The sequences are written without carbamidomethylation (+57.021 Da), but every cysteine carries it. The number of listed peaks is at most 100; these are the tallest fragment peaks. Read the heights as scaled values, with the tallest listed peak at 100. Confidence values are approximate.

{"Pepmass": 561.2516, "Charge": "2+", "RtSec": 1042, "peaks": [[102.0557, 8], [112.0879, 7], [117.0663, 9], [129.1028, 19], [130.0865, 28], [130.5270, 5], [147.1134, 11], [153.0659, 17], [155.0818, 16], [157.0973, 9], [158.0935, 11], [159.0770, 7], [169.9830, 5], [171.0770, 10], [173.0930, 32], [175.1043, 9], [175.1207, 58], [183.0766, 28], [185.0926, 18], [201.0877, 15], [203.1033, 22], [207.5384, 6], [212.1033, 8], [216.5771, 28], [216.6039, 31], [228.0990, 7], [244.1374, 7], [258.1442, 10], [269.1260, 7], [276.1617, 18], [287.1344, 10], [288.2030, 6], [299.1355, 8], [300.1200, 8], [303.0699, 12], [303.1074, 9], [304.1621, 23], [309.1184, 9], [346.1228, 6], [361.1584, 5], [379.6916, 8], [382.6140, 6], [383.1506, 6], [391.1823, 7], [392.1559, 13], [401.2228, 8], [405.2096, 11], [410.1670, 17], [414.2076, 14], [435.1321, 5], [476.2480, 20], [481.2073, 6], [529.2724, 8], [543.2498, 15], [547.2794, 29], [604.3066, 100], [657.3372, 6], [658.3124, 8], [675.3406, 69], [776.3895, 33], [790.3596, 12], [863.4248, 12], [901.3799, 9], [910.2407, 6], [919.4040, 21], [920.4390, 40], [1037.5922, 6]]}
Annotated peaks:
147.11,y1
391.18,y3
547.28,y5
675.34,y6
790.36,y7
919.40,y8
203.10,b2
129.10,y1-H2O
130.09,y1-NH3
258.14,y2-H2O
658.31,y6-NH3
185.09,b2-H2O
346.12,internal TED
102.06,immonium E
Candidate: TTEDQGVDEK
Match confidence: 99%
Elemental formula: C44H72N12O22
Monoisotopic mass: 1120.4884 Da
Precursor mass error: +0.2 ppm
Intensity explained: 25%
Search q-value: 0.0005
From protein: Guanine nucleotide-binding protein G(olf) subunit alpha (GNAL, P38405)
Neutral mass: 1120.489 Da

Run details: organism=Homo sapiens. Sample conditions: material: brain tissue; clinical group: idiopathic Parkinson's disease. Digested with trypsin. The instrument in this experiment was Q Exactive HF; ions were fragmented by HCD.